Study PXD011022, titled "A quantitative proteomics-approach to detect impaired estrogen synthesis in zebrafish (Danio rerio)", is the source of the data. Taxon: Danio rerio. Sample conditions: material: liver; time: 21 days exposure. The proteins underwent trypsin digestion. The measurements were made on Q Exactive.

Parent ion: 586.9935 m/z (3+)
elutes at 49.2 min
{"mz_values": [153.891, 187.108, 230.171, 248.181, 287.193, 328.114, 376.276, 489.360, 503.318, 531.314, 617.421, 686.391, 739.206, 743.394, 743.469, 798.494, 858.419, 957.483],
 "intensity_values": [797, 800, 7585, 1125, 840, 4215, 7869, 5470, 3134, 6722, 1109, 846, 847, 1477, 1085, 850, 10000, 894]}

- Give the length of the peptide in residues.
  12 residues.

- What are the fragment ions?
  376.276 [y1 +K[TMT6plex]], 489.360 [y2 +L], 617.421 [y3 +Q], 287.193 [b1 +[TMT6plex]-G], 531.314 [b3 +PF], 743.394 [b5 +PD], 858.419 [b6 +D], 957.483 [b7 +V], 503.318 [a3], 328.114 [int. PDD], 230.171 [cleaved tag]

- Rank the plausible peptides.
  [TMT6plex]-GPFPDDVANQLK[TMT6plex]
Match confidence: near certain

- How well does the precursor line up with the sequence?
  That is an error of -7.4 ppm, since the calculated m/z is 586.9979.

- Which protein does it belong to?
  1-phosphatidylinositol phosphodiesterase (LOC100000275, A0A8M9NZW1), residues 139 to 150; it is shared, with other genes numbering 1.